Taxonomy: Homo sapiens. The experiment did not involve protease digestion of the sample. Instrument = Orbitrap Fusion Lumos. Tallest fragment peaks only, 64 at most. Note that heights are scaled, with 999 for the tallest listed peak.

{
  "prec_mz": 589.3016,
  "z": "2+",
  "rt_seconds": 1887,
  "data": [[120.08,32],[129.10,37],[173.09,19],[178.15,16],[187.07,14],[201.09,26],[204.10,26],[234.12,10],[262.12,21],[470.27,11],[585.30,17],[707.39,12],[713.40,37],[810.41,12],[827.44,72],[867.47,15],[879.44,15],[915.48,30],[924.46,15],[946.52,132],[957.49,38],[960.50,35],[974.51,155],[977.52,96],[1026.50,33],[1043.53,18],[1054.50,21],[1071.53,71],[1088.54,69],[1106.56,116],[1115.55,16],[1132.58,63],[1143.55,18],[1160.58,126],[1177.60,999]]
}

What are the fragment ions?
  120.08 immonium F
  173.09 a2+
  187.07 y2-NH3+
  201.09 b2+
  204.10 y2+
  470.27 b4+
  585.30 b5+
  713.40 b6+
  810.41 b7-NH3+
  827.44 b7+
  946.52 a8+
  957.49 b8-NH3+
  960.50 y8-NH3+
  974.51 b8+
  977.52 y8+
  1071.53 b9-NH3+
  1106.56 y9+
  1177.60 prec+

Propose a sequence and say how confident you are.
AEIRDKNFNA (confident, 99%)

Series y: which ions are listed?
y2, y8 and y9.

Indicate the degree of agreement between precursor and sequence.
The expected m/z is 589.3016, making the error -0.1 ppm.

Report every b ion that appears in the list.
b2, b4, b5, b6, b7 and b8.

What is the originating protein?
Vacuolar protein sorting-associated protein 33A (VPS33A, Q96AX1), residues 297 to 306.